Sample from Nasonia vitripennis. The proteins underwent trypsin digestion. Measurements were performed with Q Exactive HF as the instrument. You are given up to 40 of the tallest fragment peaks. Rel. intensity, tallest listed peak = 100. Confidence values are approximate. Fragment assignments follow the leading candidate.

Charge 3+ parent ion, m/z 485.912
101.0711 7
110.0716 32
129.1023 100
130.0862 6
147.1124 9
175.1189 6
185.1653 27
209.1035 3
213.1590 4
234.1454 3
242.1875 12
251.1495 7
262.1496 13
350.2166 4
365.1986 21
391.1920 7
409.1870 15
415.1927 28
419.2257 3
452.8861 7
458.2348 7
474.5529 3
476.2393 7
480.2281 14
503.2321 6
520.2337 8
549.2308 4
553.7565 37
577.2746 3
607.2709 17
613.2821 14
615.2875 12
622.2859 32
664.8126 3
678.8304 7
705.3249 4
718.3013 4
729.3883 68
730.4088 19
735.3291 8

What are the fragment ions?
147.1124 is y1+ +K, 234.1454 is y2+ +S, 419.2257 is y4+ +QG, 503.2321 is y9++, 553.7565 is y10++ +T, 622.2859 is y11++ +H, 415.1927 is y11+++, 678.8304 is y12++ +L, 452.8861 is y12+++, 213.1590 is b2+ +VL, 350.2166 is b3+ +H, 129.1023 is y1-H2O+, 130.0862 is y1-NH3+, 613.2821 is y11-H2O++, 185.1653 is a2+, 480.2281 is precursor-NH3+++, 458.2348 is TAER internal, 101.0711 is imm(Q), 110.0716 is imm(H)

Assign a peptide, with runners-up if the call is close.
VLHTAERDDQGSK, 99%
Apparently also in the isolation window: QGVAHTQQSEESR/3 at m/z 486.23, with 175.1189 is y1+, 262.1496 is y2+, 391.1920 is y3+, 520.2337 is y4+, 607.2709 is y5+, 735.3291 is y6+